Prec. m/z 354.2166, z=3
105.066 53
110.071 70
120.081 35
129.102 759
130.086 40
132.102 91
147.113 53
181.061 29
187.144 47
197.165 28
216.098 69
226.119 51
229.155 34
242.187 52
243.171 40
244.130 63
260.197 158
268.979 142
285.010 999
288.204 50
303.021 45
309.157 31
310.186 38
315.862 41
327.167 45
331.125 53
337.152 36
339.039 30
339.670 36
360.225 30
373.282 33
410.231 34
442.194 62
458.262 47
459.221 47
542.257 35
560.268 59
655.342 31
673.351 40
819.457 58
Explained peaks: y1 (132.102), y2 (260.197), y3 (373.282), y3++ (187.144), b4 (459.221), y2-H2O (242.187), y2-NH3 (243.171), y4-NH3++ (229.155), y8-NH3++ (458.262), b3-NH3 (327.167), b4-NH3 (442.194)
Possible identities:
* KSQDKTLKI (98%)
Mods: none
Monoisotopic mass: 1059.6288 Da
Precursor error: -0.8 ppm
Matched intensity: 18%
Cleavages seen: 4 of 8
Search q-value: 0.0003
Protein: Monoglyceride lipase (MGLL, Q99685)
Neutral mass: 1059.628 Da

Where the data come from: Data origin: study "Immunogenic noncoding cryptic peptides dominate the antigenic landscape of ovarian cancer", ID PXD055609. The sample originates from Homo sapiens. Sample conditions: clinical group: metastatic ovarian cancer; extract: HLA class I immunopeptidome. Digestion enzyme: none used. Spectra were recorded on Orbitrap Eclipse using HCD fragmentation.